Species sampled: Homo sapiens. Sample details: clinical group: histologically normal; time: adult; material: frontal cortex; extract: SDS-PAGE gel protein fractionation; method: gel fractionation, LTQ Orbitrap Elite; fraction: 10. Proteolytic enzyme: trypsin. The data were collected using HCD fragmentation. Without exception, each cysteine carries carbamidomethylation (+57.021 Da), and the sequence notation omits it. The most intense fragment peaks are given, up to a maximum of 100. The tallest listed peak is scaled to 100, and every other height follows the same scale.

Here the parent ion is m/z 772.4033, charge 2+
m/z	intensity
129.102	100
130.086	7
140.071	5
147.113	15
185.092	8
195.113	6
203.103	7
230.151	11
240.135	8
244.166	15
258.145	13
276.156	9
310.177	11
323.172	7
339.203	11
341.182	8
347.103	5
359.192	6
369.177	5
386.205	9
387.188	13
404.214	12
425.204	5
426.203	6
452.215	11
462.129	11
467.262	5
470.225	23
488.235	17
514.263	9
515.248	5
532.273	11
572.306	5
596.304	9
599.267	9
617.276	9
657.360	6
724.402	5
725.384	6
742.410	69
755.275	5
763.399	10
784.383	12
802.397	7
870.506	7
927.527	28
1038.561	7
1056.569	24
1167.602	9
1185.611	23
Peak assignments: y1-H2O at 129.102; y6 at 742.410; y8 at 927.527; y9 at 1056.569; b4-H2O at 470.225; y10 at 1185.611; b4 at 488.235; y1 at 147.113; y2-H2O at 258.145; y3-NH3 at 387.188; b7-H2O at 784.383; y3 at 404.214; internal-TK at 230.151; internal-PLQ at 339.203; y4 at 532.273; precursor-H2O++ at 763.399; b5-H2O at 599.267; internal-PLQQE at 596.304; y2 at 276.156; y3-H2O at 386.205; y10-H2O at 1167.602; b5 at 617.276; y4-H2O at 514.263; b3-H2O at 341.182; y9-H2O at 1038.561; y7 at 870.506; y1-NH3 at 130.086; b7 at 802.397; a2 at 203.103; y6-NH3 at 725.384; b3 at 359.192; y11++ at 657.360; internal-PLQQ at 467.262; y4-NH3 at 515.248; y6-H2O at 724.402
Possible sequences:
1. ETKEEGKPLQQEK - very strong, 99%
PTMs: none
Chemical formula: C65H110N18O25
Calculated monoisotopic mass: 1542.7890 Da
Precursor error: +2.0 ppm
Share of listed intensity explained: 82%
Backbone bonds with an ion: 10 of 12
Protein: Neurofilament medium polypeptide (NEFM, P07197)
Position in protein: 760-772
Species: Homo sapiens